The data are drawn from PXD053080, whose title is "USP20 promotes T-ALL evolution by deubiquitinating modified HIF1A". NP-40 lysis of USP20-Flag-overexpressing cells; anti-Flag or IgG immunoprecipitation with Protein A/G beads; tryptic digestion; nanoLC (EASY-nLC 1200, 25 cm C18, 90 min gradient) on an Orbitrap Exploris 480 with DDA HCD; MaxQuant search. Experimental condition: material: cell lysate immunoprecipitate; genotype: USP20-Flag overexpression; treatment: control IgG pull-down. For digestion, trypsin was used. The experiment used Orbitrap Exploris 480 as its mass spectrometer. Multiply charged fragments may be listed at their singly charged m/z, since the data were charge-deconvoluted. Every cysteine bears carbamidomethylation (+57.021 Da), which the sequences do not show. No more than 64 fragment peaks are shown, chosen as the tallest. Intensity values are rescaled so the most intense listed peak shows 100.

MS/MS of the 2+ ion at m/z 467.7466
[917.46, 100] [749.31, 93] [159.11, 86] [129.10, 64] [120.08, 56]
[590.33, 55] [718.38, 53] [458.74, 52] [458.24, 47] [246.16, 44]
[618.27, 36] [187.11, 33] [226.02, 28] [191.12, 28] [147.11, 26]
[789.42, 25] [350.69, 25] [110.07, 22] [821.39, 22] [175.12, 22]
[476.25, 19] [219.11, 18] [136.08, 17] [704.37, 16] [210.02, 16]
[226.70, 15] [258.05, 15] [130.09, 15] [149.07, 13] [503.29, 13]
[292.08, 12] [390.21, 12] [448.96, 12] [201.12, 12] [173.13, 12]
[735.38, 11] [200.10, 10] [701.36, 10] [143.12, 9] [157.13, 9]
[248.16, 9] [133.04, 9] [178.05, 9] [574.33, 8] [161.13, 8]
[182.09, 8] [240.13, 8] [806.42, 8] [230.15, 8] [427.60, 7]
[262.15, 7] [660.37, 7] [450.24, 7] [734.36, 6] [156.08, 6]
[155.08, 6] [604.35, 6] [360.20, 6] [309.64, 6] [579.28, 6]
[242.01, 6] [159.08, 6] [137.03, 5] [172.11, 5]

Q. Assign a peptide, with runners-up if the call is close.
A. QAMKPMTK
Reliability: near certain
Lower-ranked matches: none close

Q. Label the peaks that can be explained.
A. {"147.11": "y1", "248.16": "y2", "476.25": "y4", "604.35": "y5", "735.38": "y6", "806.42": "y7", "200.10": "b2", "129.10": "y1-H2O", "130.09": "y1-NH3", "230.15": "y2-H2O", "458.24": "y4-H2O", "182.09": "b2-H2O", "172.11": "a2", "458.74": "prec-H2O(2+)"}

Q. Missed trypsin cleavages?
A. Missed sites: 0.

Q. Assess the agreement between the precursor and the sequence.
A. Compared with the calculated m/z (467.7461), the error amounts to +1.1 ppm.